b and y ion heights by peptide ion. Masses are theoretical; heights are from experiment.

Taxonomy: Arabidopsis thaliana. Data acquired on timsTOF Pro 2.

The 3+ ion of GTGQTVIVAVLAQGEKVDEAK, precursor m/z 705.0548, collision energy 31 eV
657.357  1000 [b(7)]
679.370  451 [y(13)²⁺]
728.904  485 [y(14)²⁺]
785.446  447 [y(15)²⁺]
818.425  772 [y(7)]
834.980  947 [y(16)²⁺]
885.504  811 [y(17)²⁺]
1187.627  248 [y(11)]
1357.732  223 [y(13)]

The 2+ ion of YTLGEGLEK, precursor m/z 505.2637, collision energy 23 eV
265.118  586 [b(2)]
276.155  720 [y(2)]
389.239  242 [y(3)]
446.261  554 [y(4)]
575.304  1000 [y(5)]
621.288  59 [b(6)]
632.325  581 [y(6)]
734.372  624 [b(7)]
745.409  968 [y(7)]
846.457  661 [y(8)]

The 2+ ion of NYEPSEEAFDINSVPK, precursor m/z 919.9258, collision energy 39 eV
244.166  971 [y(2)]
278.114  1000 [b(2)]
407.156  869 [b(3)]
544.309  767 [y(5)]
657.393  482 [y(6)]
772.420  219 [y(7)]
849.326  803 [b(7)]
919.488  963 [y(8)]
920.363  453 [b(8)]
990.525  182 [y(9)]
1119.568  657 [y(10)]
1248.611  401 [y(11)]
1432.695  438 [y(13)]

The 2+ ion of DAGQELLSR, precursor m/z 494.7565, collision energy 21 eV
262.151  803 [y(2)]
375.235  303 [y(3)]
488.319  490 [y(4)]
501.194  414 [b(5)]
614.278  486 [b(6)]
617.362  572 [y(5)]
745.420  240 [y(6)]
802.442  1000 [y(7)]

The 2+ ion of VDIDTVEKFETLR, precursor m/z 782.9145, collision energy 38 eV
443.214  588 [b(4)]
544.261  513 [b(5)]
793.457  924 [y(6)]
922.499  252 [y(7)]
1021.568  748 [y(8)]
1047.536  706 [b(9)]
1122.615  546 [y(9)]
1176.578  160 [b(10)]
1350.726  1000 [y(11)]